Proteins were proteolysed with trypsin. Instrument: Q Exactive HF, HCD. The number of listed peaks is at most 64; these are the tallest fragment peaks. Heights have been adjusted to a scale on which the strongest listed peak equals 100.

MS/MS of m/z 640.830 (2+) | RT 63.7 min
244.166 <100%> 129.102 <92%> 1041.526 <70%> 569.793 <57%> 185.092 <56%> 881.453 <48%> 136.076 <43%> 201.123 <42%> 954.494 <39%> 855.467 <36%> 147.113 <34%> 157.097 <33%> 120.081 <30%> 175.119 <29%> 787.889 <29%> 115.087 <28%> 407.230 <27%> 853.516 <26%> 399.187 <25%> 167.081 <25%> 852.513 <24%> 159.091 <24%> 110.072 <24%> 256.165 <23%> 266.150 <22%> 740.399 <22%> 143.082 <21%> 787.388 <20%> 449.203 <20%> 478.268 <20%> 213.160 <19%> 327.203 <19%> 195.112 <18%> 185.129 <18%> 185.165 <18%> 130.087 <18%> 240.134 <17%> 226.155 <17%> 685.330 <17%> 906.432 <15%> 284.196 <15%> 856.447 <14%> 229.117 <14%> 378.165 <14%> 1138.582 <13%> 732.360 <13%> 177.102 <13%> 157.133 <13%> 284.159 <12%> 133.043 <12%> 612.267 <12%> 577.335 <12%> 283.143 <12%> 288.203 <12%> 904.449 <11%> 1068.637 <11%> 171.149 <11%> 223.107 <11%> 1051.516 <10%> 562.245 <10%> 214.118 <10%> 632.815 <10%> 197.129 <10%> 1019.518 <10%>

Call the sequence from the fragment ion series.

A precursor at m/z 640.830 with charge 2+ means a neutral mass of 1279.645 Da.

y ladder as read from the C-terminus, with water plus a proton (19.018) as the base:
y1 147.113: +128.095 = K
y2 244.166: +97.053 = P
y3 407.230: +163.064 = Y
y4 478.268: +71.038 = A
y5 577.335: +99.067 = V
y6 740.399: +163.064 = Y
y8 954.494: +214.095 = tentatively D + V, order unknown
y9 1041.526: +87.032 = S
y10 1138.582: +97.056 = P
Beyond the last y ion, up to the whole peptide (MH+): 142.07 = maybe A + A

With a proton (1.007) as the starting point, the b ladder from the N-terminus reads:
b2 143.082: +142.075 = maybe A + A
b3 240.134: +97.052 = P

Reading, N- to C-terminus: <gap 142.075>PS<gap 214.095>YVAYPK (unresolved stretches are given as masses).

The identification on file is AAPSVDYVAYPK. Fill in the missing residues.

Gap 142.075 -> AA (142.074)
Gap 214.095 -> VD (214.095)
Total: 1279.645 Da calculated, 1279.645 Da from the precursor.

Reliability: confident
Fragment matches: y2+ (244.166); y1-H2O+ (129.102); y9+ (1041.526); y10++ (569.793); imm Y (136.076); y8+ (954.494); y1+ (147.113); a2+ (115.087); y3+ (407.230); int PSVD (399.187); int PSV-H2O (266.150); y6+ (740.399); b2+ (143.082); int DYVA (449.203); y4+ (478.268); y1-NH3+ (130.087); b3+ (240.134); y2-H2O+ (226.155); int VDY (378.165); y10+ (1138.582); int PSV (284.159); y5+ (577.335)